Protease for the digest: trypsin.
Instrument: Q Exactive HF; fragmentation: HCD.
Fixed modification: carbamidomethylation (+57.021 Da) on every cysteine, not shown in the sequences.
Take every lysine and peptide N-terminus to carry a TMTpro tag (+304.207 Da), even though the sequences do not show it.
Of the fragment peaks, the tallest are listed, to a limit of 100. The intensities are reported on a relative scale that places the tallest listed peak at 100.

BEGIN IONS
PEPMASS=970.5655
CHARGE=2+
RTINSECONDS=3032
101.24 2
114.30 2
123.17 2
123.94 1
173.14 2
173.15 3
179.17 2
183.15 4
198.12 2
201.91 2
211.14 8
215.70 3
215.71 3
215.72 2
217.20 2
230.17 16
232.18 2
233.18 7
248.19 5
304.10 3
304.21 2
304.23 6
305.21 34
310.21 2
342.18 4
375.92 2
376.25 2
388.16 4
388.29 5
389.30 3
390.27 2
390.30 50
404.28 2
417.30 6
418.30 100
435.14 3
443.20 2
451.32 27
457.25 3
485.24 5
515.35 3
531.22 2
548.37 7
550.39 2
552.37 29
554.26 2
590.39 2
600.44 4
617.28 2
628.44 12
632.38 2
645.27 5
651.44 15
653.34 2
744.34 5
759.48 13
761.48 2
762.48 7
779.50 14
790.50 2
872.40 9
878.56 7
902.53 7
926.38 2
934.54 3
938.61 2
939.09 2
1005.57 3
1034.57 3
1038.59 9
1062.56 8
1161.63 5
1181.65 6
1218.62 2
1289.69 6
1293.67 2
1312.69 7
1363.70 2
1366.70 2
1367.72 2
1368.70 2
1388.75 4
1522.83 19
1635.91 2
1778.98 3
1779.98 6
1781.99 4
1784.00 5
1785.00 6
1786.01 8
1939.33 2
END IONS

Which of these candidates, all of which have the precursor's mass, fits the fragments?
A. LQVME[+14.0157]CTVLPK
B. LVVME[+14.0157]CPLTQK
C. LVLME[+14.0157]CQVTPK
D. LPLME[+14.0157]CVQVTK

D, i.e. LPLME[+14.0157]CVQVTK.

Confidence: 90%
Peak annotations:
* 451.32 = y1
* 552.37 = y2
* 651.44 = y3
* 779.50 = y4
* 878.56 = y5
* 1038.59 = y6
* 1181.65 = y7
* 1312.69 = y8
* 1522.83 = y10
* 418.30 = b1
* 515.35 = b2
* 628.44 = b3
* 759.48 = b4
* 902.53 = b5
* 1062.56 = b6
* 1161.63 = b7
* 1289.69 = b8
* 1388.75 = b9
* 761.48 = y4-H2O
* 762.48 = y4-NH3
* 390.30 = a1
* 600.44 = a3
* 1034.57 = a6
* 183.15 = internal PL-CO
* 211.14 = internal PL
* 304.10 = internal E[+14.0157]C
* 342.18 = internal PLM
* 388.16 = internal CVQ
* 435.14 = internal ME[+14.0157]C
* 485.24 = internal PLME[+14.0157]
* 531.22 = internal E[+14.0157]CVQ
* 645.27 = internal PLME[+14.0157]C
* 744.34 = internal PLME[+14.0157]CV
* 305.21 = intact tag